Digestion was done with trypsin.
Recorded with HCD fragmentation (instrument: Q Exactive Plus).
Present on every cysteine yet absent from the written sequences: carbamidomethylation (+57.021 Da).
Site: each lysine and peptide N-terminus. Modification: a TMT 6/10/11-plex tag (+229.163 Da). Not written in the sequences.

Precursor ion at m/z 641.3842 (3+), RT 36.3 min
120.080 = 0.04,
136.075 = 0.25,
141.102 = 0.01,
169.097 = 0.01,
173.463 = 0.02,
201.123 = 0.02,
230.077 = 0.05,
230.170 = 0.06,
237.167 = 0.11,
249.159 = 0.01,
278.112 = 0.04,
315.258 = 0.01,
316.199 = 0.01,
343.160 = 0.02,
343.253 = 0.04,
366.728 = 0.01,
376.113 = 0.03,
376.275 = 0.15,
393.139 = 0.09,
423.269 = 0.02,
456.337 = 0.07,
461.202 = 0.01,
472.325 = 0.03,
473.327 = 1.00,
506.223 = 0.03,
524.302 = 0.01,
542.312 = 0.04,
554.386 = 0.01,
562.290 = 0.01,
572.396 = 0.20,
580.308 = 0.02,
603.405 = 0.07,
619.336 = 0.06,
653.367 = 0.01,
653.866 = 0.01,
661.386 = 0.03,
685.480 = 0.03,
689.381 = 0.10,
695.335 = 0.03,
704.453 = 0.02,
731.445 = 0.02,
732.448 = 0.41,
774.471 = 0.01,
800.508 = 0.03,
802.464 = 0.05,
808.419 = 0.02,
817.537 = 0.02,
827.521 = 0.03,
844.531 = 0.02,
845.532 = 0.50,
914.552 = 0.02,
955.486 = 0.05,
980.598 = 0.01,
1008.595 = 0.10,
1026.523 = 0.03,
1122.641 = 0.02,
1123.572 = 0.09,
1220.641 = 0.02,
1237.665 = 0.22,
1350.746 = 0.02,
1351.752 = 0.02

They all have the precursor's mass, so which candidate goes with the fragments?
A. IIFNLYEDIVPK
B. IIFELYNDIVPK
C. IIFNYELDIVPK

Best fit: B

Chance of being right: 0.99
Peak labels: 120.08 imm. F, 136.08 imm. Y, 230.08 internal ND, 230.17 tag ion, 237.17 y(2)++, 278.11 internal YN, 315.26 a(1)+, 343.16 internal NDI, 343.25 b(1)+, 376.28 y(1)+, 393.14 internal YND, 456.34 b(2)+, 473.33 y(2)+, 506.22 internal LYND, 554.39 y(3)-H2O+, 572.40 y(3)+, 603.41 b(3)+, 685.48 y(4)+, 704.45 a(4)+, 732.45 b(4)+, 800.51 y(5)+, 817.54 a(5)+, 827.52 b(5)-H2O+, 845.53 b(5)+, 914.55 y(6)+, 980.60 a(6)+, 1008.60 b(6)+, 1122.64 b(7)+, 1220.64 b(8)-NH3+, 1237.67 b(8)+, 1350.75 b(9)+, 1351.75 b(9)+ 13C
Likely co-fragmented peptide: GPGTFLPAFLDELYR (3+), giving 542.31 b(4)+, 580.31 y(4)+, 689.38 b(5)+, 695.34 y(5)+, 802.46 b(6)+, 808.42 y(6)+, 955.49 y(7)+, 1026.52 y(8)+, 1123.57 y(9)+